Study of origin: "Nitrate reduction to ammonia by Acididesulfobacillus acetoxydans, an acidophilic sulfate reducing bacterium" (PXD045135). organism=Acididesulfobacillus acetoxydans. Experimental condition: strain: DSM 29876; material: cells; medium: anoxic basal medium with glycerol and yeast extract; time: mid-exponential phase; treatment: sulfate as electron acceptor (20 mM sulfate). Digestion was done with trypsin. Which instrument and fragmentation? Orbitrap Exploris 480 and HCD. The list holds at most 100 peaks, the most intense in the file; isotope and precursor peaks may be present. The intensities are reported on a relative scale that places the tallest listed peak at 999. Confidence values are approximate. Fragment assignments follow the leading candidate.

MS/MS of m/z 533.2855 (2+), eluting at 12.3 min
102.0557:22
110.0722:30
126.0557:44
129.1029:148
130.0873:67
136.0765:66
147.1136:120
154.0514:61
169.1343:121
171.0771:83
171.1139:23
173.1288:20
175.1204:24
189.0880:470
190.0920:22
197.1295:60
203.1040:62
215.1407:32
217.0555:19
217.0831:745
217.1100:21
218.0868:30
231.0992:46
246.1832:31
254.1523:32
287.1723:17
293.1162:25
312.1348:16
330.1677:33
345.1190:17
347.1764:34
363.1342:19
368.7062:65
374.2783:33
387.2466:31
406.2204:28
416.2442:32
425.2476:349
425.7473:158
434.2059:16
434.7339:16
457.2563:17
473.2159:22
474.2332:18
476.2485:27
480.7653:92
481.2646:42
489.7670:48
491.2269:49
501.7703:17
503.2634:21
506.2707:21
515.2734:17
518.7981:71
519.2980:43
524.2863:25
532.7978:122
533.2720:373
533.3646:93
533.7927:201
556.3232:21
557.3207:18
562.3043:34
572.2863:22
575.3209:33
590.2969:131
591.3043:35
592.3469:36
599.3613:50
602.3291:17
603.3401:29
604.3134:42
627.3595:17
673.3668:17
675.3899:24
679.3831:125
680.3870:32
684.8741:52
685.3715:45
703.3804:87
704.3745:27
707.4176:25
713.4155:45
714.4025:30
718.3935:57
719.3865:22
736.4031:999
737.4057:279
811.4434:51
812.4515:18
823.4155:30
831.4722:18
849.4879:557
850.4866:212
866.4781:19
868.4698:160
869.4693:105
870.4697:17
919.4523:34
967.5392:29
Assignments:
147.1136: y1 +K
246.1832: y2 +V
374.2783: y3 +K
592.3469: y4 +W[Dioxidation]
679.3831: y5 +S
736.4031: y6 +G
368.7062: y6(2+)
849.4879: y7 +I
425.2476: y7(2+)
489.7670: y8(2+) +E
217.0831: b2 +SE
330.1677: b3 +I
919.4523: b8
129.1029: y1-H2O
130.0873: y1-NH3
575.3209: y4-NH3
718.3935: y6-H2O
831.4722: y7-H2O
416.2442: y7-H2O(2+)
480.7653: y8-H2O(2+)
189.0880: a2
171.1139: internal-IG
345.1190: internal-GSW[Dioxidation]-H2O
347.1764: internal-W[Dioxidation]K
363.1342: internal-GSW[Dioxidation]
434.2059: internal-SW[Dioxidation]K
491.2269: internal-GSW[Dioxidation]K
533.2720: internal-SW[Dioxidation]KV
102.0557: E immonium
190.0920: a2 M+1
218.0868: b2 M+1
425.7473: y7(2+) M+1
481.2646: y8-H2O(2+) M+1
680.3870: y5 M+1
737.4057: y6 M+1
850.4866: y7 M+1
Sequences that fit: {"SEIGSW[Dioxidation]KVK": "90%"}
Modified residues: dioxidation on W6; Molecular formula: C47H76N12O16; Error: +5.8 ppm; Matched intensity: 66%; Cleavages seen: 8 of 8; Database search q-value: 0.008; Species: Acididesulfobacillus acetoxydans; Neutral mass: 1064.556 Da